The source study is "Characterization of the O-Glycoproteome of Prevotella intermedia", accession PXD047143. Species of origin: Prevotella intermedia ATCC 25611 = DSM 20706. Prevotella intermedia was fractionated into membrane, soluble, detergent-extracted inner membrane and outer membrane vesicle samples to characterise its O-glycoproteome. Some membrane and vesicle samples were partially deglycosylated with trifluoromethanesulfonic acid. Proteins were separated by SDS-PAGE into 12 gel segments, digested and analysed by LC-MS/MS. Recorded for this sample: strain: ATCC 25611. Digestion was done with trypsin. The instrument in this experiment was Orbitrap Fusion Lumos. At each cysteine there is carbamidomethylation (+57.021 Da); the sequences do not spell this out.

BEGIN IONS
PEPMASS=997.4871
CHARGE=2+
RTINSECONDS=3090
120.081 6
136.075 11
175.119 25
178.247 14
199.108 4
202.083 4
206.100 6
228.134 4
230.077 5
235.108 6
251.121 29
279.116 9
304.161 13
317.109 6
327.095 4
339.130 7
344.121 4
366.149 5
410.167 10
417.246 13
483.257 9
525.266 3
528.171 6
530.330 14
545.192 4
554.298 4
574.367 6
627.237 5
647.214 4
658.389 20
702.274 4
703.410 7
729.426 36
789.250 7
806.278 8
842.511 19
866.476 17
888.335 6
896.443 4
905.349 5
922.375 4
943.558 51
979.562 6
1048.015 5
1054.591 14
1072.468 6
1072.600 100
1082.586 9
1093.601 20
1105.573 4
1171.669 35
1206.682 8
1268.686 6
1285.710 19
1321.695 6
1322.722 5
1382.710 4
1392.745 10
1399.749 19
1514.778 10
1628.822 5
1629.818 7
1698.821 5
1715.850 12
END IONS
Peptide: MFSNDNNVETLAQLIER
Confidence in the match: 0.50
Also possible: MFSNDNNVETLAQIIER [0.50]
Peak identities (top candidate):
ion	m/z
y9	1072.600
y8	943.558
y6	729.426
y10	1171.669
a2	251.121
y1	175.119
y5	658.389
y7	842.511
y11	1285.710
y12	1399.749
y4	530.330
y9-H2O	1054.591
y2	304.161
y3	417.246
y15	1715.850
y13	1514.778
b2	279.116
b7-NH3	806.278
y14 isotope	1629.818
int. FS	235.108
immonium F	120.081
y11-NH3	1268.686
int. SND	317.109
y14	1628.822
y15-NH3	1698.821
b8-NH3	905.349
b3	366.149
int. ND	230.077
int. NDN	344.121
int. SN	202.083
b8	922.375